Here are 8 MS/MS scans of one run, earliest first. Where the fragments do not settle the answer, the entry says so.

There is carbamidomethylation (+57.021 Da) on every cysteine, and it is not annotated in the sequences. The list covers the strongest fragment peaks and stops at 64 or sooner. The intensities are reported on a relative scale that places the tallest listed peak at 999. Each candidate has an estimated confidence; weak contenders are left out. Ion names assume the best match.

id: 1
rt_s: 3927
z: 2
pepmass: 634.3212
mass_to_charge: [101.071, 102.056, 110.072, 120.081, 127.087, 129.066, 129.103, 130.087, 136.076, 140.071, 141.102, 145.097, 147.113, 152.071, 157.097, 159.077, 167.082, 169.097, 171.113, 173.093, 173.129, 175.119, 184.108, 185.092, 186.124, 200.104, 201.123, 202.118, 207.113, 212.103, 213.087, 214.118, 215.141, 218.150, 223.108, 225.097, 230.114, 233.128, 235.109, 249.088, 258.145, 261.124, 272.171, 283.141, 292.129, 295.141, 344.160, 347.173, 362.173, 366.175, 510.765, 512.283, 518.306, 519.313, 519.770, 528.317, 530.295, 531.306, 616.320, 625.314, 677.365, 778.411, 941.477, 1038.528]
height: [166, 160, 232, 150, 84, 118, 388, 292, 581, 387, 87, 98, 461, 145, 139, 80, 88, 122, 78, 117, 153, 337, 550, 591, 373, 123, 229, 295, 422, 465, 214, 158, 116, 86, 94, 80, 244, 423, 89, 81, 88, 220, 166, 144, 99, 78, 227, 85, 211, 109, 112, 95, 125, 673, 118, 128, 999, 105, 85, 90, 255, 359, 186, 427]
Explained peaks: [(101.071, "a1"), (120.081, "imm. F"), (129.103, "y1-H2O"), (130.087, "y1-NH3"), (136.076, "imm. Y"), (145.097, "int. TA-CO"), (147.113, "y1"), (159.077, "int. GT"), (173.093, "int. TA"), (201.123, "y2-NH3"), (202.118, "a2"), (212.103, "b2-H2O"), (213.087, "b2-NH3"), (218.150, "y2"), (230.114, "b2"), (233.128, "int. PY-CO"), (261.124, "int. PY"), (344.160, "int. TPY-H2O"), (362.173, "int. TPY"), (510.765, "y10-H2O²⁺"), (512.283, "y6-H2O"), (519.770, "y10²⁺"), (530.295, "y6"), (625.314, "precursor-H2O²⁺"), (677.365, "y7"), (778.411, "y8"), (941.477, "y9"), (1038.528, "y10")]
Leading candidate: QTPYTFPGGTAK
Confidence: high
Share of listed intensity explained: 53%; Bonds covered: 7 of 11; Observed mass: 1266.628 Da

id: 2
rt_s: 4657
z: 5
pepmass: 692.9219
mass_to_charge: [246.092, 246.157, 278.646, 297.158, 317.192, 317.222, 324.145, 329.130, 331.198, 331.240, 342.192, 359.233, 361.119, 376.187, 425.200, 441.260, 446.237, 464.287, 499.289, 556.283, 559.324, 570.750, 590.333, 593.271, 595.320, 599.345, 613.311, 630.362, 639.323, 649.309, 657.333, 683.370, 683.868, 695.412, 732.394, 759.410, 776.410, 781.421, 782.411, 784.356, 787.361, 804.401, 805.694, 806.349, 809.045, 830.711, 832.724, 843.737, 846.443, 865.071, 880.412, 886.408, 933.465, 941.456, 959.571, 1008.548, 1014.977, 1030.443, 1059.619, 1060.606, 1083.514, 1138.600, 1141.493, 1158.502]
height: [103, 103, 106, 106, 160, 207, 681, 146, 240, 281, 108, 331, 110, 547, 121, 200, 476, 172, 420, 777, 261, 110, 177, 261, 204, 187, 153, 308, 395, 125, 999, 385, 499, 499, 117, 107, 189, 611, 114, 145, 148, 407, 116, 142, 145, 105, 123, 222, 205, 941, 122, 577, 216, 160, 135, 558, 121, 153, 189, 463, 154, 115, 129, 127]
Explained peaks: [(246.157, "y2"), (278.646, "b5²⁺"), (317.192, "y3"), (329.130, "int. PAC"), (342.192, "b3"), (441.260, "b4"), (446.237, "y4"), (556.283, "b5"), (559.324, "y5"), (630.362, "y6"), (639.323, "b6-H2O"), (649.309, "y17³⁺"), (657.333, "b6"), (759.410, "y7"), (776.410, "a7"), (787.361, "b7-NH3"), (804.401, "b7"), (805.694, "b20³⁺"), (846.443, "y8"), (886.408, "y23³⁺"), (933.465, "y9")]
Leading candidate: RANVDTFPACVHM(ox)M(ox)SNEREHLSSEALEAAR
Confidence: high
Share of listed intensity explained: 36%; Bonds covered: 15 of 29; Observed mass: 3459.573 Da

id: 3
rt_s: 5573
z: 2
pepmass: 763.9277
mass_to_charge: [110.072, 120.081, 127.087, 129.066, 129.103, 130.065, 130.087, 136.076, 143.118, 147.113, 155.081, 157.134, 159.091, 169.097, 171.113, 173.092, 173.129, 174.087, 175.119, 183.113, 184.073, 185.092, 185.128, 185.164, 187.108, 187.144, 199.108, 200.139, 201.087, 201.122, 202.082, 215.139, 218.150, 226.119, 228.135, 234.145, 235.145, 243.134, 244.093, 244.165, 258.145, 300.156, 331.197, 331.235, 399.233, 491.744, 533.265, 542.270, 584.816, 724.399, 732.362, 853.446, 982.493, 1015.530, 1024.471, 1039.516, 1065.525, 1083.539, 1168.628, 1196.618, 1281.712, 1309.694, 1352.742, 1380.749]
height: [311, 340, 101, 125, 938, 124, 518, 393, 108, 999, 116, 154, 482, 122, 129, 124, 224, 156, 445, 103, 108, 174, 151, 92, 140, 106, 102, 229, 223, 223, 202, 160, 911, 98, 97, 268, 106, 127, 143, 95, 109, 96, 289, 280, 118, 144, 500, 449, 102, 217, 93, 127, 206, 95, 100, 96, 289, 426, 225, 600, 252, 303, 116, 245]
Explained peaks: [(129.103, "y1-H2O"), (130.087, "y1-NH3"), (147.113, "y1"), (157.134, "int. LA-CO"), (185.128, "int. LA"), (200.139, "y2-H2O"), (201.122, "y2-NH3"), (215.139, "a2"), (218.150, "y2"), (243.134, "b2"), (331.235, "y3"), (399.233, "b3"), (491.744, "b8²⁺"), (533.265, "b9-H2O²⁺"), (542.270, "b9²⁺"), (724.399, "b6"), (853.446, "b7"), (982.493, "b8"), (1015.530, "y9"), (1065.525, "b9-H2O"), (1083.539, "b9"), (1168.628, "a10"), (1196.618, "b10"), (1281.712, "a11"), (1309.694, "b11"), (1352.742, "a12"), (1380.749, "b12")]
Leading candidate: IERLPDEETLLAK
Confidence: high
Share of listed intensity explained: 59%; Bonds covered: 10 of 12; Observed mass: 1525.841 Da

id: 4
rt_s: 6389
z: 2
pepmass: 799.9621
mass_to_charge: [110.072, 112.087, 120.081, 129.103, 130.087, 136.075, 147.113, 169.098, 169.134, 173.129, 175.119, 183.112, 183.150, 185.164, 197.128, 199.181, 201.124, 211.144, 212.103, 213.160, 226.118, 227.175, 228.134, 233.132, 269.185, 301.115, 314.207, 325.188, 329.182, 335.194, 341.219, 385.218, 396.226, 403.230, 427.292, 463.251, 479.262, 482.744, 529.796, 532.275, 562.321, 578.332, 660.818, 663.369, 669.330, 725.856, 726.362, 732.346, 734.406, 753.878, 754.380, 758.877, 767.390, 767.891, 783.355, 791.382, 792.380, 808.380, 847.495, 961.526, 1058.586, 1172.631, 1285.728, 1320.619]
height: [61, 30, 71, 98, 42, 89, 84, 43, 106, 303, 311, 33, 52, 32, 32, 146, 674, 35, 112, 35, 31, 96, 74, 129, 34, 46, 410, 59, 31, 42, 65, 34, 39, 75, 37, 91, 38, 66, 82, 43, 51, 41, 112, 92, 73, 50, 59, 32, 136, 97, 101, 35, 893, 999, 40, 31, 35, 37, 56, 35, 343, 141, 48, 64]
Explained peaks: [(129.103, "y1-H2O"), (130.087, "y1-NH3"), (147.113, "y1"), (173.129, "a2"), (183.112, "b2-H2O"), (201.124, "b2"), (314.207, "b3"), (325.188, "int. INP"), (329.182, "int. TVQ"), (335.194, "y3"), (341.219, "int. LIN"), (396.226, "int. PNIA"), (427.292, "b4"), (463.251, "y4"), (529.796, "y10²⁺"), (562.321, "y5"), (663.369, "y6"), (734.406, "y7"), (847.495, "y8"), (961.526, "y9"), (1058.586, "y10"), (1172.631, "y11")]
Leading candidate: TVLINPNIATVQTSK
Confidence: high
Share of listed intensity explained: 39%; Bonds covered: 12 of 14; Observed mass: 1597.910 Da

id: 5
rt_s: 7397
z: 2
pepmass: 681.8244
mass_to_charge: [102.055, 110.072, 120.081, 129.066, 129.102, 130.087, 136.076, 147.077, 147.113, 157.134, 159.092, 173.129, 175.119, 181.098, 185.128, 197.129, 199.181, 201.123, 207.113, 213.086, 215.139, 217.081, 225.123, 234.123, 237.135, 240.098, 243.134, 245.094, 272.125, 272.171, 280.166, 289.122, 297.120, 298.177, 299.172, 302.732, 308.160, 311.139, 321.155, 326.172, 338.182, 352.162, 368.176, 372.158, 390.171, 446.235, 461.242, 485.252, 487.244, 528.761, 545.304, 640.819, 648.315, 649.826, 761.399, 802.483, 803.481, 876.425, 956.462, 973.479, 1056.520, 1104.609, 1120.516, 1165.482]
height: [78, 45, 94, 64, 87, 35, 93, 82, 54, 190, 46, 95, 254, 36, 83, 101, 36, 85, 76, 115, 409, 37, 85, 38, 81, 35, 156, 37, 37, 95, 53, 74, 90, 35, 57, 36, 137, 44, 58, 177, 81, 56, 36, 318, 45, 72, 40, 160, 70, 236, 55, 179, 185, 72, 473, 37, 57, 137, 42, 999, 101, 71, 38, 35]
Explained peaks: [(102.055, "a1"), (120.081, "imm. F"), (136.076, "imm. Y"), (175.119, "y1"), (213.086, "int. PD"), (215.139, "a2"), (225.123, "b2-H2O"), (243.134, "b2"), (245.094, "int. M(ox)P"), (311.139, "int. YF"), (321.155, "y2-NH3"), (326.172, "b3-CH4SO"), (338.182, "y2"), (372.158, "b3-H2O"), (390.171, "b3"), (485.252, "y3"), (487.244, "y7²⁺"), (648.315, "y4"), (649.826, "precursor-CH4SO²⁺"), (761.399, "y5"), (876.425, "y6"), (956.462, "y7-NH3"), (973.479, "y7"), (1056.520, "y8-CH4SO"), (1120.516, "y8")]
Leading candidate: EIM(ox)PDLYFYR
Confidence: high
Share of listed intensity explained: 61%; Bonds covered: 8 of 9; Observed mass: 1361.634 Da

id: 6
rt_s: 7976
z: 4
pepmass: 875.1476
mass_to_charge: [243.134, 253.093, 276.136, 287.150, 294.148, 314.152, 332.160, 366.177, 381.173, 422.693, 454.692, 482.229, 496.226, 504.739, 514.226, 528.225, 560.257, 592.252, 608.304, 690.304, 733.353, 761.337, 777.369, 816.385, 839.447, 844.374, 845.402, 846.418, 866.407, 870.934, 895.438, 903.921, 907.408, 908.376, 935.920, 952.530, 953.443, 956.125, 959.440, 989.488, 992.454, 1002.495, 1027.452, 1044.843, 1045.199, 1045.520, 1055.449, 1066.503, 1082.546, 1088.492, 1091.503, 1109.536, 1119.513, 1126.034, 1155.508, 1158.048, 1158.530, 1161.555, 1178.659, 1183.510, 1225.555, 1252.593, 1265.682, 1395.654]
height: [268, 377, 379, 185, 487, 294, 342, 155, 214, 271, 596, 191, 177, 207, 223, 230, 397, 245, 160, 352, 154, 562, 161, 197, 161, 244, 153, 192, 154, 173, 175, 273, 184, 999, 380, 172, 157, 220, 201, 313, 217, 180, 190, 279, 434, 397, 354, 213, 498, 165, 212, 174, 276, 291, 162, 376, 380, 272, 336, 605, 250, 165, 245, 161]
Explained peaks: [(276.136, "y2-H2O"), (287.150, "b2-NH3"), (294.148, "y2"), (314.152, "int. PSF-H2O"), (332.160, "int. PSF"), (381.173, "b6²⁺"), (454.692, "b7²⁺"), (528.225, "b8²⁺"), (592.252, "b9²⁺"), (608.304, "y5"), (690.304, "b5"), (761.337, "b6"), (777.369, "y14²⁺"), (844.374, "b7-CH4SO"), (903.921, "y17-CH4SO²⁺"), (907.408, "y16²⁺"), (908.376, "b7"), (935.920, "y17²⁺"), (959.440, "y8"), (992.454, "y18²⁺"), (1027.452, "a8"), (1055.449, "b8"), (1088.492, "y9"), (1126.034, "y21-CH4SO²⁺"), (1155.508, "a9"), (1158.048, "y21²⁺"), (1161.555, "y10-CH4SO"), (1183.510, "b9"), (1225.555, "y10"), (1395.654, "y12")]
Leading candidate: FRCPEAM(ox)FQPSFLGMESAGIHETSYNSIM(ox)K
Confidence: high
Share of listed intensity explained: 54%; Bonds covered: 15 of 29; Observed mass: 3496.561 Da

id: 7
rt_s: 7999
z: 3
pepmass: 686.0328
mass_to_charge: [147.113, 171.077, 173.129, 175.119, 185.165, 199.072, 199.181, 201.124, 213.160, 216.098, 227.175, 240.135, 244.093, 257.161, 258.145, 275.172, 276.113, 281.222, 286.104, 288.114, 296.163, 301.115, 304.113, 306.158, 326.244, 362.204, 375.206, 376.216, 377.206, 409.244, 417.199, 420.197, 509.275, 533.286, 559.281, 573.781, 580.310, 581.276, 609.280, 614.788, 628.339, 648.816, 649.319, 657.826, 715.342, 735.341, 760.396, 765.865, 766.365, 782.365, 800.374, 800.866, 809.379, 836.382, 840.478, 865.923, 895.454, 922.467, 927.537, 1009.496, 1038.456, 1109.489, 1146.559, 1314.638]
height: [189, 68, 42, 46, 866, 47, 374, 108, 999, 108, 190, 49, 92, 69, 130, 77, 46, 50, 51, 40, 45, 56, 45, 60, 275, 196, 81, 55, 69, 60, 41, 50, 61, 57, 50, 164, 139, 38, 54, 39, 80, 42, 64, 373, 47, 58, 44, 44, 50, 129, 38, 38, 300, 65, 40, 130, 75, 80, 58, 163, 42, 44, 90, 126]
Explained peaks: [(147.113, "y1"), (173.129, "int. IS-CO"), (185.165, "a2"), (199.181, "int. LL-CO"), (201.124, "int. IS"), (213.160, "b2"), (216.098, "int. SQ"), (227.175, "int. LL"), (257.161, "y2-H2O"), (258.145, "y2-NH3"), (275.172, "y2"), (286.104, "int. STD-H2O"), (304.113, "int. STD"), (306.158, "int. PAH"), (326.244, "b3"), (362.204, "y3"), (417.199, "int. ISTD"), (420.197, "int. PAHN"), (509.275, "y4"), (533.286, "int. PAHNI"), (573.781, "y10²⁺"), (580.310, "y5"), (648.816, "y12-H2O²⁺"), (649.319, "y12-NH3²⁺"), (657.826, "y12²⁺"), (715.342, "y13²⁺"), (765.865, "y14²⁺"), (766.365, "y14²⁺ isotope"), (782.365, "y7"), (800.374, "y15-H2O²⁺"), (800.866, "y15-NH3²⁺"), (809.379, "y15²⁺"), (865.923, "y16²⁺"), (895.454, "y8"), (922.467, "y17²⁺"), (1009.496, "y9"), (1146.559, "y10"), (1314.638, "y12")]
Leading candidate: VLLISTDPAHNISDAFSQK
Confidence: high
Share of listed intensity explained: 81%; Bonds covered: 15 of 18; Observed mass: 2055.077 Da

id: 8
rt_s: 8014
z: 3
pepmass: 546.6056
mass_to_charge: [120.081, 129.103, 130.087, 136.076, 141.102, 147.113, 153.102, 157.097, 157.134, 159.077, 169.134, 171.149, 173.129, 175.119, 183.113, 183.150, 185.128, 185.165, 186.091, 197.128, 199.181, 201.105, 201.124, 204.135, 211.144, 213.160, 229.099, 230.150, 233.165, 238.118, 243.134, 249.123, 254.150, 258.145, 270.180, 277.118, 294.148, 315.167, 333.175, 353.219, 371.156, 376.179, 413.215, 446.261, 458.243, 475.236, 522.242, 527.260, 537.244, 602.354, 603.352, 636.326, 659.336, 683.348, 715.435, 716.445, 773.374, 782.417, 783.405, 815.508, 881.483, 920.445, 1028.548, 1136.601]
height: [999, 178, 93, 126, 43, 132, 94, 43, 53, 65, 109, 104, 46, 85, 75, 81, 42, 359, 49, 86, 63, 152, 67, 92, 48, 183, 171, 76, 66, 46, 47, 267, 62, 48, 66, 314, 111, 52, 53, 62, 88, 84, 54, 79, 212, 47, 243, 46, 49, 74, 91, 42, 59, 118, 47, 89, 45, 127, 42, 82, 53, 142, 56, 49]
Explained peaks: [(120.081, "imm. F"), (129.103, "y1-H2O"), (130.087, "y1-NH3"), (147.113, "y1"), (230.150, "y2-CH4SO"), (277.118, "y2-NH3"), (294.148, "y2"), (458.243, "y4-CH4SO"), (522.242, "y4"), (659.336, "b6"), (920.445, "b8")]
Leading candidate: FGGLHFFNPVPMM(ox)K
Confidence: medium
Competing matches: FGGLHFFNPVPM(ox)MK, very low
Observed mass: 1636.795 Da
Probable co-eluting peptide: FEVLGVLEGK [z=2] - y2 204.135, y3 333.175, y4 446.261, y6 602.354, y7 715.435

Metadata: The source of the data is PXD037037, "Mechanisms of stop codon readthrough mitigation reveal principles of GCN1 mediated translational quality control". The study covers Caenorhabditis elegans and Homo sapiens. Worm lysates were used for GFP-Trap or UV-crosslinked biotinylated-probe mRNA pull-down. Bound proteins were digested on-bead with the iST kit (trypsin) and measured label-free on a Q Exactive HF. Peptides were generated by digestion with trypsin. Spectra were recorded on Q Exactive HF using HCD fragmentation.